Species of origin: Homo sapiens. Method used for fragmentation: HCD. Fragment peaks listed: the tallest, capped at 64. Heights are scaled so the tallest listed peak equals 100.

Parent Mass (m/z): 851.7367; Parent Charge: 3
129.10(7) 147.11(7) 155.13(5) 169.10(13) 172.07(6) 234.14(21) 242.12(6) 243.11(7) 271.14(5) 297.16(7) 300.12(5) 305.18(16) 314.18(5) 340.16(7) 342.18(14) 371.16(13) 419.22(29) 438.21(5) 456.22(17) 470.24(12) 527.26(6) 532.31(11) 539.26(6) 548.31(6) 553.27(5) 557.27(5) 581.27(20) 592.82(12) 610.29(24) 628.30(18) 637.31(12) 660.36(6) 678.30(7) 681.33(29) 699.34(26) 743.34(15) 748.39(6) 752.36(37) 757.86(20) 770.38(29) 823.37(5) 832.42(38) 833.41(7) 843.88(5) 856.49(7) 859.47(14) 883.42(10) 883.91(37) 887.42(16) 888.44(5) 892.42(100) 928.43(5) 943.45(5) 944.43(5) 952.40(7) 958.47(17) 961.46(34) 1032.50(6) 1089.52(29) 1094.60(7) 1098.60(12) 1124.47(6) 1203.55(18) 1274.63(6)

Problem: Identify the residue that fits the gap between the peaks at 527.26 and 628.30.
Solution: The distance between the peaks is 101.04, which fits the residue mass of threonine (T), 101.05.

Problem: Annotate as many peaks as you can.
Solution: 147.11 (y1), 234.14 (y2), 305.18 (y3), 419.22 (y4), 532.31 (y5), 660.36 (y6), 832.42 (y8), 961.46 (y9), 1032.50 (y10), 1089.52 (y11), 1203.55 (y12), 843.88 (y17++), 892.42 (y18++), 271.14 (b4), 342.18 (b5), 456.22 (b7), 527.26 (b8), 628.30 (b9), 699.34 (b10), 770.38 (b11), 129.10 (y1-H2O), 943.45 (y9-H2O), 944.43 (y9-NH3), 743.34 (y15-NH3++), 883.42 (y18-H2O++), 883.91 (y18-NH3++), 438.21 (b7-H2O), 610.29 (b9-H2O), 681.33 (b10-H2O), 752.36 (b11-H2O), 314.18 (a5), 169.10 (int(AP)), 172.07 (int(GN)), 242.12 (int(PSG)), 243.11 (int(NQ)), 581.27 (int(PPSGNQ))

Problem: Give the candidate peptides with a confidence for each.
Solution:
1) AAAGAGGATAAPPSGNQNGAEGDQINASK | 99%

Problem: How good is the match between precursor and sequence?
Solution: That is an error of +1.2 ppm, since the calculated m/z is 851.7357.

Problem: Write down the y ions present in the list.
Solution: y1, y2, y3, y4, y5, y6, y8, y9, y10, y11, y12, y17 and y18.

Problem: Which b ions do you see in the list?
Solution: b4, b5, b7, b8, b9, b10 and b11.

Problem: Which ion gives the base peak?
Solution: You are looking at y18++ at m/z 892.42, which corresponds to the last 18 residues (PPSGNQNGAEGDQINASK), charge 2+.